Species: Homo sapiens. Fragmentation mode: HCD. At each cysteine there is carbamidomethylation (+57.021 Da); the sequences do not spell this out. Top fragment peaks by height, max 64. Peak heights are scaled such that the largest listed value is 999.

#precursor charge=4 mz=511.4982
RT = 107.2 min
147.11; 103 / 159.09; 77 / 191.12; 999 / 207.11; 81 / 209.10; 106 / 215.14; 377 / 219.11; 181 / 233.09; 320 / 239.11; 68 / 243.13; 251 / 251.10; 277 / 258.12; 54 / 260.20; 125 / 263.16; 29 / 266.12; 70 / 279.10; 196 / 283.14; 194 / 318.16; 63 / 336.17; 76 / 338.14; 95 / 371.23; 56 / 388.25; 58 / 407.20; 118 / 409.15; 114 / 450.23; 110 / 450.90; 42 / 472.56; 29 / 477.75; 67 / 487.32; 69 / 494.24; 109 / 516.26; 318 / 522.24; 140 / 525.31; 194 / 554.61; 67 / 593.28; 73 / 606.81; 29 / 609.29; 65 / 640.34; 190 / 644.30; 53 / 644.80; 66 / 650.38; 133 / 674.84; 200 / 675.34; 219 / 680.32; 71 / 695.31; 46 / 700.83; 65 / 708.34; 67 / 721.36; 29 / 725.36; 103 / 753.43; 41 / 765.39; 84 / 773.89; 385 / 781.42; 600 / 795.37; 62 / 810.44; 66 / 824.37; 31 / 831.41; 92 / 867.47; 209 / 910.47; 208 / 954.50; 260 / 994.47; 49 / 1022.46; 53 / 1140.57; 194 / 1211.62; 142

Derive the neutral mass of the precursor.
Neutral mass = 4 × (m/z − 1.00728) = 2041.964 Da.

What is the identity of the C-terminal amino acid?
Lysine (K)

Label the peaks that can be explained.
147.11 is y1 +K, 260.20 is y2 +L, 388.25 is y3 +Q, 525.31 is y4 +H, 263.16 is y4^2+, 640.34 is y5 +D, 810.44 is y7 +GL, 867.47 is y8 +G, 954.50 is y9 +S, 477.75 is y9^2+, 1140.57 is y10 +W, 1211.62 is y11 +A, 674.84 is y12^2+ +H, 450.23 is y12^3+, 725.36 is y13^2+ +T, 773.89 is y14^2+ +P, 516.26 is y14^3+, 831.41 is y15^2+ +D, 554.61 is y15^3+, 219.11 is b2 +AF, 695.31 is b6, 371.23 is y3-NH3, 191.12 is a2, 209.10 is internal HA, 239.11 is internal TH, 251.10 is internal YD-CO, 258.12 is internal AW, 266.12 is internal HQ, 279.10 is internal YD, 318.16 is internal PTH-H2O, 336.17 is internal PTH, 407.20 is internal PTHA, 593.28 is internal PTHAW, 680.32 is internal PTHAWS, 159.09 is imm W, 675.34 is y12^2+ 13C

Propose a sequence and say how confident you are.
AFYDPTHAWSGGLDHQLK
Match confidence: 0.99

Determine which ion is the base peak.
m/z 191.12: a2, the first 2 residues (AF), charge 1+, minus CO.

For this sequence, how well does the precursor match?
Calculated m/z 511.4984 implies an error of -0.5 ppm.

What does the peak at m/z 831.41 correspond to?
Assignment for m/z 831.41: y15^2+, i.e. the last 15 residues (DPTHAWSGGLDHQLK), charge 2+.

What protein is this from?
Mitotic checkpoint protein BUB3 (BUB3, O43684), residues 63 to 80.